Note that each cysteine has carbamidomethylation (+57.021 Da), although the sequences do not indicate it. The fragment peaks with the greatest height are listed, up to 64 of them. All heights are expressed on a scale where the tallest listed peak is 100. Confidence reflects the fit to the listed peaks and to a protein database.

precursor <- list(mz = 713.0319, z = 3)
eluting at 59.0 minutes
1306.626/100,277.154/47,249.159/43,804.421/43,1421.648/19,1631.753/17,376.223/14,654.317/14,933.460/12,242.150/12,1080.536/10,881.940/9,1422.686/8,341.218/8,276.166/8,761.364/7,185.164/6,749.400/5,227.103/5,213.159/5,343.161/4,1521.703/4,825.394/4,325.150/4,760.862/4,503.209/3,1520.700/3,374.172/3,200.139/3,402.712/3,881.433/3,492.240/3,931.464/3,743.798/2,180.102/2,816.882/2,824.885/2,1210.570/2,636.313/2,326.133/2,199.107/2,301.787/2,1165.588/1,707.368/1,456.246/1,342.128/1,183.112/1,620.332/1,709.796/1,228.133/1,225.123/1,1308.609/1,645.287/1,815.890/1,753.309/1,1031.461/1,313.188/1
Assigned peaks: 276.17 -> y2+; 492.24 -> y4+; 620.33 -> y5+; 707.37 -> y6+; 804.42 -> y7+; 402.71 -> y7++; 933.46 -> y8+; 1080.54 -> y9+; 1306.63 -> y11+; 1421.65 -> y12+; 1520.70 -> y13+; 760.86 -> y13++; 824.89 -> y14++; 881.43 -> y15++; 277.15 -> b2+; 376.22 -> b3+; 931.46 -> b16++; 1631.75 -> y14-NH3+; 815.89 -> y14-H2O++; 249.16 -> a2+; 185.16 -> internal LV-CO; 199.11 -> internal PE-CO; 200.14 -> internal QV-CO; 213.16 -> internal LV; 227.10 -> internal PE; 228.13 -> internal QV; 242.15 -> internal LQ; 313.19 -> internal PSK; 341.22 -> internal VLQ; 342.13 -> internal DPE; 343.16 -> internal QVD; 374.17 -> internal PEF; 456.25 -> internal LQVD; 503.21 -> internal PEFE; 1521.70 -> y13+ 13C
Call: YLVLQVDPEFEPSKSETR
Certainty: confident, 99%
Chemical formula: C96H149N23O32
Theoretical neutral mass: 2136.0739 Da
Backbone bonds with an ion: 13 of 17
Protein: MGS-like domain-containing protein (SMACR_05730, A0A8S8ZBR0)
Protein positions: 362-379
Taxon: Sordaria macrospora
Precursor neutral mass: 2136.074 Da
Order not shown by the fragments: Y1-L2, P8-E9, S15-E16, T17-R18

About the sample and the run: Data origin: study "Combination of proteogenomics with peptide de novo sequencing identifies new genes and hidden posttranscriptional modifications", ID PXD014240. Source organism: Sordaria macrospora. Recorded for this sample: strain: R19027 (wild type); genotype: wild type; genome: PRJNA391581; material: mycelium; time: 7 days; medium: BMM liquid medium; method: trypsin digestion, pH 8. Protease for the digest: trypsin.